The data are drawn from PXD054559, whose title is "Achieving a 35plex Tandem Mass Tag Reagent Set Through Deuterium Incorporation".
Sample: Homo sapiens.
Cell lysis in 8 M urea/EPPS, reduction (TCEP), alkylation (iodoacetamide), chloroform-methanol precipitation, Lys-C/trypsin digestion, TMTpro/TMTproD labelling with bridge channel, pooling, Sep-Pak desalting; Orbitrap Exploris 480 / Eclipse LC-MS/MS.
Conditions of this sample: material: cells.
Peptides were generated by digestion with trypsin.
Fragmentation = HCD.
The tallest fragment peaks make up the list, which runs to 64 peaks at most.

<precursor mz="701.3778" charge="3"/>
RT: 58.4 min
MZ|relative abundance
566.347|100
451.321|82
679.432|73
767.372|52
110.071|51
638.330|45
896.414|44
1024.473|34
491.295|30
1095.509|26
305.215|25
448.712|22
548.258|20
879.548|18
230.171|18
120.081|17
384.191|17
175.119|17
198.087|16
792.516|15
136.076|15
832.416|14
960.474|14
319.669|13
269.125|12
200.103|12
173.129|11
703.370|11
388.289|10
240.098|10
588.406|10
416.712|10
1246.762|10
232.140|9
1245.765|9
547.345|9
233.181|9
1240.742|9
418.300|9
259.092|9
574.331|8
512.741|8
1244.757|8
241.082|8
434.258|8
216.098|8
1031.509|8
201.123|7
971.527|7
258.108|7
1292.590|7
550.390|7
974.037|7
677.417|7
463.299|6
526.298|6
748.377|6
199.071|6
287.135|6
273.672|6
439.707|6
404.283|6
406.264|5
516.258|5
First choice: [TMTpro]-WM[Oxidation]EEQAQSLIDK[TMTpro] (99%)
Calculated mass: 2101.1011 Da
Matched intensity: 65%
Backbone bonds with an ion: 11 of 11
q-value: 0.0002
From protein: U1 small nuclear ribonucleoprotein C (SNRPC, P09234)
Annotated peaks: {"173.13": "SL-28 internal", "198.09": "QS-18 internal", "200.10": "QA internal", "201.12": "SL internal", "216.10": "QS internal", "240.10": "EQ-18 internal", "241.08": "EE-18 internal", "258.11": "EQ internal", "259.09": "EE internal", "269.13": "AQS-18 internal", "287.14": "AQS internal", "305.22": "intact tag", "451.32": "y1", "463.30": "a1", "491.30": "b1", "566.35": "y2", "574.33": "b2-64", "638.33": "b2", "679.43": "y3", "703.37": "b3-64", "767.37": "b3", "792.52": "y4", "832.42": "b4-64", "879.55": "y5", "896.41": "b4", "960.47": "b5-64", "1024.47": "b5", "1031.51": "b6-64", "1095.51": "b6", "1292.59": "b8-18"}